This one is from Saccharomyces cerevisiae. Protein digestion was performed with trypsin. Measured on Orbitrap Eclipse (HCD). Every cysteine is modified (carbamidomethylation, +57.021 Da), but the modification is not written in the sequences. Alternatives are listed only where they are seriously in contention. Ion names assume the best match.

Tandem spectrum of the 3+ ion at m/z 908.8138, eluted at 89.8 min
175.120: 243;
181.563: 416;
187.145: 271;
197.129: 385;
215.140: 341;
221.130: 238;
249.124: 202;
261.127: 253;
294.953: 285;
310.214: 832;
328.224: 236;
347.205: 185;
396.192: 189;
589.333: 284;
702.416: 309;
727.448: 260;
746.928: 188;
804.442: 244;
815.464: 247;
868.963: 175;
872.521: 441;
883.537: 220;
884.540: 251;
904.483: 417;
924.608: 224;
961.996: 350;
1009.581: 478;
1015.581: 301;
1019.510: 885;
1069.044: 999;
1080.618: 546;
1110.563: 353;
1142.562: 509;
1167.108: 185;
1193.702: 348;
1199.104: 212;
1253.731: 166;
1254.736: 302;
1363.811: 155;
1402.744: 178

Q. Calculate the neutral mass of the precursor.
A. From (m/z − 1.00728) × 3 we get 2723.420 Da.

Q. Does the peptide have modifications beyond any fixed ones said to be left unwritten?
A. Yes, report oxidation on M5, acetylation on K13 and acetylation on K17.

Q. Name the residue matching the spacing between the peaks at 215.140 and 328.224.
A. It works out to 113.084, which fits leucine or isoleucine (L/I) (residue mass 113.084).

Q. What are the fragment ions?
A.
175.120 y1 +R
347.205 y3 +TA
589.333 y5 +LE
702.416 y6 +I
872.521 y7 +K(ac)
1009.581 y8 +H
1080.618 y9 +A
1193.702 y10 +L
1363.811 y11 +K(ac)
746.928 y12^2 +E
804.442 y13^2 +D
868.963 y14^2 +E
904.483 y15^2 +A
961.996 y16^2 +D
1019.510 y17^2 +D
1069.044 y18^2 +V
1142.562 y19^2 +M(ox)
1199.104 y20^2 +L
215.140 b2 +IT
328.224 b3 +L
1110.563 y19-CH4SO^2
1167.108 y20-CH4SO^2
197.129 b2-H2O
310.214 b3-H2O
187.145 a2
261.127 LM(ox) internal

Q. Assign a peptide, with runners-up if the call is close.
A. ITLLM(ox)VDDAEDEK(ac)LAHK(ac)ILETAR (confidence 85%)

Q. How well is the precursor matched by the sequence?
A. The theoretical value, m/z 908.8090, yields a relative error of +5.3 ppm.

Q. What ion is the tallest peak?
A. m/z 1069.044 is due to y18^2, that is, the last 18 residues (VDDAEDEKLAHKILETAR), charge 2+.

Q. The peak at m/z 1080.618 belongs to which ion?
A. m/z 1080.618 corresponds to y9, i.e. the last 9 residues (AHKILETAR), charge 1+.